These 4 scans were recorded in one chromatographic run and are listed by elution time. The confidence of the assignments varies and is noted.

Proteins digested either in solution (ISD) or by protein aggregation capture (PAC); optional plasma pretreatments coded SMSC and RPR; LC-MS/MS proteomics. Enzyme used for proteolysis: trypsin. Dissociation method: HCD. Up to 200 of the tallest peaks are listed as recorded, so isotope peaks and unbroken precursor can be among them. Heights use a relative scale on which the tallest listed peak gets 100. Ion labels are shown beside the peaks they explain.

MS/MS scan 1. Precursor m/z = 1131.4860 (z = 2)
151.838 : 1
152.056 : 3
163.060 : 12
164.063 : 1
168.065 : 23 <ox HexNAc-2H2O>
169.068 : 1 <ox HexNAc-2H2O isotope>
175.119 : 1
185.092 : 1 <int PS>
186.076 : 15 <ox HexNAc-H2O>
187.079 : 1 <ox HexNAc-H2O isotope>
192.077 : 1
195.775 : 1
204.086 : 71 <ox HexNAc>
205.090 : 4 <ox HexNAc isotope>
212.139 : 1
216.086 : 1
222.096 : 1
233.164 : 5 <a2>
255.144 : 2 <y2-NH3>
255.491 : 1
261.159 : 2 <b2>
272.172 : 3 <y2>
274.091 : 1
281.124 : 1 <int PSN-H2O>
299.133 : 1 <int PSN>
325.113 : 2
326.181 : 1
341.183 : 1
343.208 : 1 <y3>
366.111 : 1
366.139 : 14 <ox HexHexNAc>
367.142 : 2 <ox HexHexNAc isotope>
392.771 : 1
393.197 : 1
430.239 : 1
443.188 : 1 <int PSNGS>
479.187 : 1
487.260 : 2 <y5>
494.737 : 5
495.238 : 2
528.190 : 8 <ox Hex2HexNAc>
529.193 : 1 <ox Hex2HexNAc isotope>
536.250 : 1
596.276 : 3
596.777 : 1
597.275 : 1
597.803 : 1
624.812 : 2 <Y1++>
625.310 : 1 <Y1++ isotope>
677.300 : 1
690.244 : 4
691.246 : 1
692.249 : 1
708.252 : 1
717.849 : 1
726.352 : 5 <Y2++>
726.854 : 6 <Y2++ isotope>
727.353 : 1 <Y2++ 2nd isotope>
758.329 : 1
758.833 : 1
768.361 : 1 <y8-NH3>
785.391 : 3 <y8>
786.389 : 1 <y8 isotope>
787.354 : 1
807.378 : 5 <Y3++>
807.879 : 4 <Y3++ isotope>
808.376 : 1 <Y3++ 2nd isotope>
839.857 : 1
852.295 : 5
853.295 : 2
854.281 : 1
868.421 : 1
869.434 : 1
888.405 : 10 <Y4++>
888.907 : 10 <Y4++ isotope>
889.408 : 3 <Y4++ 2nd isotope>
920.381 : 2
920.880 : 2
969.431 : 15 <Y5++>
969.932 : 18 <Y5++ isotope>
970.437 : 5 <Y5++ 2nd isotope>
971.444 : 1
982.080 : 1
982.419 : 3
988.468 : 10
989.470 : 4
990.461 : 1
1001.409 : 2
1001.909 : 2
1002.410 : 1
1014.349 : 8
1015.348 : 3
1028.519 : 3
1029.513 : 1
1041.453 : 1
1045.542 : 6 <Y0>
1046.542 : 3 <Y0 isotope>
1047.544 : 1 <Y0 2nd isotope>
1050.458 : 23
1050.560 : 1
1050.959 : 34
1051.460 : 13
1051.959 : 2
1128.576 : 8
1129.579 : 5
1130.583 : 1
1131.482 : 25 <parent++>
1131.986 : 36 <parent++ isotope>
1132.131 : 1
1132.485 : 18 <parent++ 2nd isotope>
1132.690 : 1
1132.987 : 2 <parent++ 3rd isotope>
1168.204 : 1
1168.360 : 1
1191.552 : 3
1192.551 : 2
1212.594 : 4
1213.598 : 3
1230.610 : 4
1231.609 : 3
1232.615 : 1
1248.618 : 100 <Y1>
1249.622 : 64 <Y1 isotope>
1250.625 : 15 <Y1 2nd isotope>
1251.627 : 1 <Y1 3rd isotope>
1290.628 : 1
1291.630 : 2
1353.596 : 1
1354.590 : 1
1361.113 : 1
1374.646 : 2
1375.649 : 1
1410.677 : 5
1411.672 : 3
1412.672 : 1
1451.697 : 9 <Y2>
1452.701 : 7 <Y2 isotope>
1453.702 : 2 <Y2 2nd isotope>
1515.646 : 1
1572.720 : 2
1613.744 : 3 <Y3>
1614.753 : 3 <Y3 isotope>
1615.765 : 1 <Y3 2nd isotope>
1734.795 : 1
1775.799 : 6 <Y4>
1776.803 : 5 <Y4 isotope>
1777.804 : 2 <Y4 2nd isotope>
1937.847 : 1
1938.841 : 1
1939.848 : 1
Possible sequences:
1. FLPSN(HexNAc2Hex5)GSAPR | highly likely
Explained intensity: 70% | Bonds covered: 4 of 9

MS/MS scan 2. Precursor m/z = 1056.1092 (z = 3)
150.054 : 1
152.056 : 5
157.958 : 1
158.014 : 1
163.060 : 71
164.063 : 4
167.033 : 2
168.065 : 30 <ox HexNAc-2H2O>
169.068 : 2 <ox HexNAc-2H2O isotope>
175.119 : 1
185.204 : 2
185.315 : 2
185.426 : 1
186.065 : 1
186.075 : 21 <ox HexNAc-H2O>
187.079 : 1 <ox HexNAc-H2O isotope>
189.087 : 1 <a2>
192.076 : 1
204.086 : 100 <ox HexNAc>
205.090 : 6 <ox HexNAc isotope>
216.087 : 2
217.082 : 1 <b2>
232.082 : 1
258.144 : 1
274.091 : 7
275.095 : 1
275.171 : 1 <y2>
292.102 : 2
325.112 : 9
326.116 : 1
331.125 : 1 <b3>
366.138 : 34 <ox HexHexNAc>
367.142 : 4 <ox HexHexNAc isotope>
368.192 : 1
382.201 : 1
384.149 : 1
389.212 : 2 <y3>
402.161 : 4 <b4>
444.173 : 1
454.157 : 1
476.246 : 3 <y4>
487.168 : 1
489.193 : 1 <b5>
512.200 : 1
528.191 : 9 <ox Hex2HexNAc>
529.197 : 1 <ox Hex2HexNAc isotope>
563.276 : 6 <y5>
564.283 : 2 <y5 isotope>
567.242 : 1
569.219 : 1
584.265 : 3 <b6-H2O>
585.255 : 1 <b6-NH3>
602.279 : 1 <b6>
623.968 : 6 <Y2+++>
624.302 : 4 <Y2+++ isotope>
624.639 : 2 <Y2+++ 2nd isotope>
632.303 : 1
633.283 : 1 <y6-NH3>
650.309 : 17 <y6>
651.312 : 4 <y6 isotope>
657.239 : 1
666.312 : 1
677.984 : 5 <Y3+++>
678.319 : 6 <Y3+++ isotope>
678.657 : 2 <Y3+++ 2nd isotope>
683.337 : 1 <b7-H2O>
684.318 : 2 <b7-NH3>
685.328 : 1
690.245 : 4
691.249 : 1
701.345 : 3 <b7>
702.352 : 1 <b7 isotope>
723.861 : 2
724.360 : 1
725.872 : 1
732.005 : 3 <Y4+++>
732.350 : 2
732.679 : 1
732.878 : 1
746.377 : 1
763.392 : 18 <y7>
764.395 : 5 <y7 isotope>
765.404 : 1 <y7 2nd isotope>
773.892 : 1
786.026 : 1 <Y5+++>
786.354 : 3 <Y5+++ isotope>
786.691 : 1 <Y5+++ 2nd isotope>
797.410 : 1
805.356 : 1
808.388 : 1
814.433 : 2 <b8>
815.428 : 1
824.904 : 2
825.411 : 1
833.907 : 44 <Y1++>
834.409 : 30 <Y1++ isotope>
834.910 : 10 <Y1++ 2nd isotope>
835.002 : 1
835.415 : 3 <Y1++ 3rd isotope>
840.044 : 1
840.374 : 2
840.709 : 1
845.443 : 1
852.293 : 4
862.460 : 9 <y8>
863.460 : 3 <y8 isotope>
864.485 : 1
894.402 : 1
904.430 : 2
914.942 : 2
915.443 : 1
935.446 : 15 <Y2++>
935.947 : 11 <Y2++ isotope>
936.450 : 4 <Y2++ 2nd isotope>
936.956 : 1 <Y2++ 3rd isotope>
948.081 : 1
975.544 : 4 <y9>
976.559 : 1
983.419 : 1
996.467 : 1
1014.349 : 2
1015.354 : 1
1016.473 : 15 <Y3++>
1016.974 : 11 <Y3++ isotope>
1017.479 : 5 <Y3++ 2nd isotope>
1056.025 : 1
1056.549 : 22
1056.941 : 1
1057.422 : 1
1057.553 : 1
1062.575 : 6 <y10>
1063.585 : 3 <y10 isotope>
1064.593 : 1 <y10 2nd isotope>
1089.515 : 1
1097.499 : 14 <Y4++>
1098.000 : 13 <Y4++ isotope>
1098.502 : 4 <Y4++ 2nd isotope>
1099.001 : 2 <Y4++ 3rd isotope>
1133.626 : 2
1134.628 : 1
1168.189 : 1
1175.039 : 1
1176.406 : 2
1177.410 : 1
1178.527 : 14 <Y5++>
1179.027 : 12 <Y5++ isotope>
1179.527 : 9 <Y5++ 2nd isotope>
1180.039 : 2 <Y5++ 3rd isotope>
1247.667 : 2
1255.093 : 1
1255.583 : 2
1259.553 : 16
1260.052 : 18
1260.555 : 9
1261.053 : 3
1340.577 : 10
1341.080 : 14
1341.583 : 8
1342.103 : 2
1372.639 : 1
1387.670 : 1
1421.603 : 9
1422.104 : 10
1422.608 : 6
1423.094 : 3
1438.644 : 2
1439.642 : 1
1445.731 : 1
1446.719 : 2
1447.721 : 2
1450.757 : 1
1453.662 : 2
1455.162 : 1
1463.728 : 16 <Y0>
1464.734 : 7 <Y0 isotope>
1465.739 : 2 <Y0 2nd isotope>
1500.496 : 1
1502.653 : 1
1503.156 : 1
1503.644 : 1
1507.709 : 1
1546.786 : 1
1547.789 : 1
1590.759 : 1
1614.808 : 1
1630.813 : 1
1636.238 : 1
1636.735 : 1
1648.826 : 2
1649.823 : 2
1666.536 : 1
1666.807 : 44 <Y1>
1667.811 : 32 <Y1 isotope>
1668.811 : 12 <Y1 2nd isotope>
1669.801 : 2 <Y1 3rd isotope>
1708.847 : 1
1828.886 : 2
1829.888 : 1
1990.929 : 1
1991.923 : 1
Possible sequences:
1. SENASLVLSSSNQK plus an N-glycan near 1703 Da; its composition is open | highly likely

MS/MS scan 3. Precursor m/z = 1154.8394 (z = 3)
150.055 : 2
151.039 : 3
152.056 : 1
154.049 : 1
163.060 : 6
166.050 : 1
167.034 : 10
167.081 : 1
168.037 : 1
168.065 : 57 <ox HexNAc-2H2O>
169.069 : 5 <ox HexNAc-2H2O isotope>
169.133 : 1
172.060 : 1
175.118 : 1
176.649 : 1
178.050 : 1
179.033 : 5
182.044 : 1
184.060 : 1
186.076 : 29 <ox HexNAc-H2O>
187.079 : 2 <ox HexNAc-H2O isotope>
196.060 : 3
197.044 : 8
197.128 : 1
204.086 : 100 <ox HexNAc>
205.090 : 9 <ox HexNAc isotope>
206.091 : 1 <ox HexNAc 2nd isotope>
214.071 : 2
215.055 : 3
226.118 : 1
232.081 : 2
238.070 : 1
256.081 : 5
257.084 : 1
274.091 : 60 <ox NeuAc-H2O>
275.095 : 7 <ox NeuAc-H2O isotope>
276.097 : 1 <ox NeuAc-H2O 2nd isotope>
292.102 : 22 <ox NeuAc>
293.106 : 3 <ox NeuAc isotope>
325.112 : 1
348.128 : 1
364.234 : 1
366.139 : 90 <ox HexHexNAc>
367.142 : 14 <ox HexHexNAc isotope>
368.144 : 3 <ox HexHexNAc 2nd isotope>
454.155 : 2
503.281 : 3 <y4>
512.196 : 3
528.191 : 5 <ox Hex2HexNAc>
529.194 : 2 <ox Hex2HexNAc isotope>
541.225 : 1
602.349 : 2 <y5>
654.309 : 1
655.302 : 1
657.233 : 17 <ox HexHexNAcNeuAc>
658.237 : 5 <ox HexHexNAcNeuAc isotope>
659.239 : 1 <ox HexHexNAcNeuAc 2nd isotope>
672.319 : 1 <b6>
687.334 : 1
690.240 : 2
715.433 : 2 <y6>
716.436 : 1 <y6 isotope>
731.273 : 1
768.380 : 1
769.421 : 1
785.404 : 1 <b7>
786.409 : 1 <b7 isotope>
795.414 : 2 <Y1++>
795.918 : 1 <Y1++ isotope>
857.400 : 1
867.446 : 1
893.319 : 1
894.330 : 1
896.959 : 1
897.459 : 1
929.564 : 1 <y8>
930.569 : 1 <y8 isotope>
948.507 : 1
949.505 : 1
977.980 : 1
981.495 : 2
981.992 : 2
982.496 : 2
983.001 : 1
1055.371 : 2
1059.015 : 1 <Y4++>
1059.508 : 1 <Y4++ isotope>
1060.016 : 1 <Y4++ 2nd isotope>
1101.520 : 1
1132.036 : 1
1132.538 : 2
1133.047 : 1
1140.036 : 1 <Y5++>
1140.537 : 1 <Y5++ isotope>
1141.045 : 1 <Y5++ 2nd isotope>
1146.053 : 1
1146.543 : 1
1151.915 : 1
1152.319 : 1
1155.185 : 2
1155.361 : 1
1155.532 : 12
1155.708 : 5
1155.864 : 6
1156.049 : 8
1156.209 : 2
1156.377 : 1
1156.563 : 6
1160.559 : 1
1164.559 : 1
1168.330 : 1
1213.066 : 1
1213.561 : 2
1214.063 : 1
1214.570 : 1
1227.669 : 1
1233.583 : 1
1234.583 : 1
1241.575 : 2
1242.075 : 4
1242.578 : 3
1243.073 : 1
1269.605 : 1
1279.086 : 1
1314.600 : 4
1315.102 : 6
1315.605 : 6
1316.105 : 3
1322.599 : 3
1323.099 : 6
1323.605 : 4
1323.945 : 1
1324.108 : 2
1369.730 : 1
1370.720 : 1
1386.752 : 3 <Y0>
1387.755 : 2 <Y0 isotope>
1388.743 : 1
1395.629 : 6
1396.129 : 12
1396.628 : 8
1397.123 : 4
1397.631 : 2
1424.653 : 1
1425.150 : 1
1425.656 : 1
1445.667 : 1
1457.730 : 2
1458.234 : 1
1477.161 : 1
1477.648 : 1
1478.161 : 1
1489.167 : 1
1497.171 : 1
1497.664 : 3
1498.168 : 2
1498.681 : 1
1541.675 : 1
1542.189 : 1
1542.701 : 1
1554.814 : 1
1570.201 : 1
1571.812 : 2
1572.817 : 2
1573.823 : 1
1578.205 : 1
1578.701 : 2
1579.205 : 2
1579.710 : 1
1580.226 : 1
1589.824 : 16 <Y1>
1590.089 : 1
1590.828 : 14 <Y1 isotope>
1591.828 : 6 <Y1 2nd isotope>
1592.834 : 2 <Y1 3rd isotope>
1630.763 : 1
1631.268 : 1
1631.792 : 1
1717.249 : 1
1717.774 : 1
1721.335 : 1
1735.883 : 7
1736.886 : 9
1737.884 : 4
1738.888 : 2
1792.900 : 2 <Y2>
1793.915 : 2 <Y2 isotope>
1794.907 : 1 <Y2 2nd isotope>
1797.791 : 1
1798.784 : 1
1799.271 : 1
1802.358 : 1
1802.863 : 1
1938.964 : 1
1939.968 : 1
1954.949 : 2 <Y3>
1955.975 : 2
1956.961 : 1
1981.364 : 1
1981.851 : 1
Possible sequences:
1. EVNDTLLVNELK with an N-glycan of about 2076 Da, composition not settled | highly likely

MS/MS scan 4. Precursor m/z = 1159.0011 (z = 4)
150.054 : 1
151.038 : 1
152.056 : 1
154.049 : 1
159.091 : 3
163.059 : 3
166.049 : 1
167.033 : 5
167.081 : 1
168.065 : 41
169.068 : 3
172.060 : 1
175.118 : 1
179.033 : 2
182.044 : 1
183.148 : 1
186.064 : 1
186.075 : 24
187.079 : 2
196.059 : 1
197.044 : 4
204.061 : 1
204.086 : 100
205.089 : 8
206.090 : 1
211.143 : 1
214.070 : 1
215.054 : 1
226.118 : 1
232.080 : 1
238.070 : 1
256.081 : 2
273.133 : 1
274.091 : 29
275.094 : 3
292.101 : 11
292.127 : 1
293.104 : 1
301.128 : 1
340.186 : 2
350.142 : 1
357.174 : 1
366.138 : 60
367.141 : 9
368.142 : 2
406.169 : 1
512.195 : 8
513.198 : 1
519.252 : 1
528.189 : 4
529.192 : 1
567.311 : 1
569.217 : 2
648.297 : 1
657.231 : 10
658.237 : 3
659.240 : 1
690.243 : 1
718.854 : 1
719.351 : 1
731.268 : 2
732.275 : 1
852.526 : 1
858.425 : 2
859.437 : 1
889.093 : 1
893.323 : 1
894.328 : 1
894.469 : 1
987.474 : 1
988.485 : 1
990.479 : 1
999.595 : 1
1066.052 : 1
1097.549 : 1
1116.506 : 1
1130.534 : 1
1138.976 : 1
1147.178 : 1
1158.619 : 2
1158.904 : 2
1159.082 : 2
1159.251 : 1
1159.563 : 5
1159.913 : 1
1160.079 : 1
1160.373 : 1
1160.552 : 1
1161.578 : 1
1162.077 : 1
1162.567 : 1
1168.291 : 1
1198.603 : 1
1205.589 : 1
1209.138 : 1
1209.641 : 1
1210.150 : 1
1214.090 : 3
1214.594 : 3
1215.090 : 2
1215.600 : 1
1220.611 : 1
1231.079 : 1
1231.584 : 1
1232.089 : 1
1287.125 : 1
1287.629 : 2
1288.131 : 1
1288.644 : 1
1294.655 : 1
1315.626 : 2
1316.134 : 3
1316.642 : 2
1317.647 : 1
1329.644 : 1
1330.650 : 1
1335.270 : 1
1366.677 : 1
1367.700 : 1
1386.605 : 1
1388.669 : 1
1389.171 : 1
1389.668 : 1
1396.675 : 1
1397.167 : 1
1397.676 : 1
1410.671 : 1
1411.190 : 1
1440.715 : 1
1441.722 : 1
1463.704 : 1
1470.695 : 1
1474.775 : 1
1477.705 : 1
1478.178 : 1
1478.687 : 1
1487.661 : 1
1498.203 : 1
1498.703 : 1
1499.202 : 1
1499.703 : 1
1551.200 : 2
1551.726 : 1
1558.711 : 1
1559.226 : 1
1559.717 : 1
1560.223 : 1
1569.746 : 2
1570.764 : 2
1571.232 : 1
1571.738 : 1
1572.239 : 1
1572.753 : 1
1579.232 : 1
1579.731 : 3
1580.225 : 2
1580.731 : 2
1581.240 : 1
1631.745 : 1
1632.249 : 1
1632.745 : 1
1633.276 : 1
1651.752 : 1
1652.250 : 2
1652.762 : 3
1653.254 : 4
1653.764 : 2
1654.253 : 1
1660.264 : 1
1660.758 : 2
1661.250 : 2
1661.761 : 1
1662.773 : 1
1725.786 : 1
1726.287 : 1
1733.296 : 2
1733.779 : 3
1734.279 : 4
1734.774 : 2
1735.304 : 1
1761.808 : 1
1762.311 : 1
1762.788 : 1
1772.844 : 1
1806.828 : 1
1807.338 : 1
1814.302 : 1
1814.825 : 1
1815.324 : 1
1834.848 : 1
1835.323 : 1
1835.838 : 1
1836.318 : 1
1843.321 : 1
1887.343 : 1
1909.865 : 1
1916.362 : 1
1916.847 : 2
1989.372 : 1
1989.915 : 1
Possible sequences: none found